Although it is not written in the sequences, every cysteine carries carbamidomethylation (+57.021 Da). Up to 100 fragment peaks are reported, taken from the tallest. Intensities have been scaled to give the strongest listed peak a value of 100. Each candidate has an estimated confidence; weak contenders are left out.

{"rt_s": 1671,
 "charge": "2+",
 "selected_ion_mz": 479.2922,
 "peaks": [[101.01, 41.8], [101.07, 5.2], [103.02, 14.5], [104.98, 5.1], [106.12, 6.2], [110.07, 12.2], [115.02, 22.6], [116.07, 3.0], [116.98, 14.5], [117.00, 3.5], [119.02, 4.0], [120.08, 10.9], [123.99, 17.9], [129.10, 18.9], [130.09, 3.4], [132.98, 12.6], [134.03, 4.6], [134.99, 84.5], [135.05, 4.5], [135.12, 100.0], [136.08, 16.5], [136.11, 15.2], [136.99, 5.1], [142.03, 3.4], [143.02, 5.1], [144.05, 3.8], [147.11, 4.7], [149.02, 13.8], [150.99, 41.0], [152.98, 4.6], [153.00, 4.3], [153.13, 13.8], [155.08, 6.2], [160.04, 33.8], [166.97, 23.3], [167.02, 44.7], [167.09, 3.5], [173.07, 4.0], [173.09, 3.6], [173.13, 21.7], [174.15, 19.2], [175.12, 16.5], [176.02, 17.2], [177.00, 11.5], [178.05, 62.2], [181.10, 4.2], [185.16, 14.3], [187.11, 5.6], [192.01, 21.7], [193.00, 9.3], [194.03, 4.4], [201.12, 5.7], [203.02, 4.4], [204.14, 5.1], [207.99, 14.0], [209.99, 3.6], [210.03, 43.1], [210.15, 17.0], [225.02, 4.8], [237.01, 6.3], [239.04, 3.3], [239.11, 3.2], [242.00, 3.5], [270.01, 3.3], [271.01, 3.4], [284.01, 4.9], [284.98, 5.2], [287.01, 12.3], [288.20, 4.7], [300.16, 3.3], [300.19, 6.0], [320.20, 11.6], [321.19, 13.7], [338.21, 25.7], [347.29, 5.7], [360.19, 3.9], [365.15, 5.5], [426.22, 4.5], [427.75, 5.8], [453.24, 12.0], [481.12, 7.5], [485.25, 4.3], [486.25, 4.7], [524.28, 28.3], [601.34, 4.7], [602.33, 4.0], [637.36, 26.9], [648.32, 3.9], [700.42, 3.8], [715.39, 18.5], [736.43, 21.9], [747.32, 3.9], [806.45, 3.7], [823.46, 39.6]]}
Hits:
#1 K[Label:13C(6)]SVLADQGK[Label:13C(6)] (0.99)
Formula: C28[13C]12H72N12O14; Theoretical neutral mass: 956.5694 Da; Matched intensity: 26%; Bond coverage: 8 of 8; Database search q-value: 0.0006; Protein: Bcl-2-associated transcription factor 1 (Bclaf1, Q8K019); Organism: Mus musculus
Peak labels: 153.13 is y1 | 210.15 is y2 | 338.21 is y3 | 453.24 is y4 | 524.28 is y5 | 637.36 is y6 | 736.43 is y7 | 823.46 is y8 | 135.12 is y1-H2O | 136.11 is y1-NH3 | 320.20 is y3-H2O | 321.19 is y3-NH3 | 204.14 is b2-H2O | 101.07 is imm. Q

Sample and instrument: The sample was obtained from Mus musculus. Sample details: material: embryonic stem cells; silac mix: Tet1 FLAG IP (light) vs empty vector IP (heavy). Enzyme: trypsin. The instrument in this experiment was LTQ Orbitrap Velos; ions were fragmented by HCD.